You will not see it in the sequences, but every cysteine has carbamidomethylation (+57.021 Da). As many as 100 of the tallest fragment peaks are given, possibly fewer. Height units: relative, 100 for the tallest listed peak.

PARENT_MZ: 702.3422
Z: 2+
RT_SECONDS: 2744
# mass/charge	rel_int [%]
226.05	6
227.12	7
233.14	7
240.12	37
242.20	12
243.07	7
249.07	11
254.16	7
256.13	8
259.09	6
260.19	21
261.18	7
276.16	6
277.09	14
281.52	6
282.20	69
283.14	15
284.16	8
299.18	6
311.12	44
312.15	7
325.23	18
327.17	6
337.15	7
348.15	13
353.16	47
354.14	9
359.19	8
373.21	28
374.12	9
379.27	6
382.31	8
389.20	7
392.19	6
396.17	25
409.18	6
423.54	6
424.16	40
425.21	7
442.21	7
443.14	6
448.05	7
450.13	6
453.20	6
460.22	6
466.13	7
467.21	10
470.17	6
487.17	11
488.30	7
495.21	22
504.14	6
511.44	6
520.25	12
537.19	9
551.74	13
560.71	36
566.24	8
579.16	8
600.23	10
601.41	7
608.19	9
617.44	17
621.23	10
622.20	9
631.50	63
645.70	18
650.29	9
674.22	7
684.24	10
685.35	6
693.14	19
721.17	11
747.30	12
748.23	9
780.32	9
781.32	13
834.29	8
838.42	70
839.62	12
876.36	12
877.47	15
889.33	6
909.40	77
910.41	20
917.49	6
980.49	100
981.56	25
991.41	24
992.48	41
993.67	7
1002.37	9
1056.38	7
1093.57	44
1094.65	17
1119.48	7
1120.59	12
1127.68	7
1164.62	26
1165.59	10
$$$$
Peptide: M[Oxidation]EAYLYLDLEK
Chance of being right: 90%
Mass error: +0.6 ppm
Matched intensity: 8%
Cleavages seen: 7 of 10
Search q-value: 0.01
From protein: 4-deoxy-L-threo-5-hexosulose-uronate ketol-isomerase (kduI, P50843)
Protein positions: 199-209
Precursor neutral mass: 1402.670 Da
Peak labels: 249.07 = a2, 276.16 = y2, 277.09 = b2, 348.15 = b3, 389.20 = y3, 487.17 = y4-NH3, 504.14 = y4, 600.23 = y5-NH3, 617.44 = y5, 693.14 = prec-H2O++, 780.32 = y6, 1127.68 = y9

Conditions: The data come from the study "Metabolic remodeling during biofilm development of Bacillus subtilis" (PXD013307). organism=Bacillus subtilis subsp. subtilis NCIB 3610 = ATCC 6051 = DSM 10. Experimental condition: strain: NCIB 3610; material: pellicle biofilm cells; time: 28 h. Digested with trypsin. The technique used to fragment the peptides was HCD. MS2 resolution: low (0.5 m/z tolerance).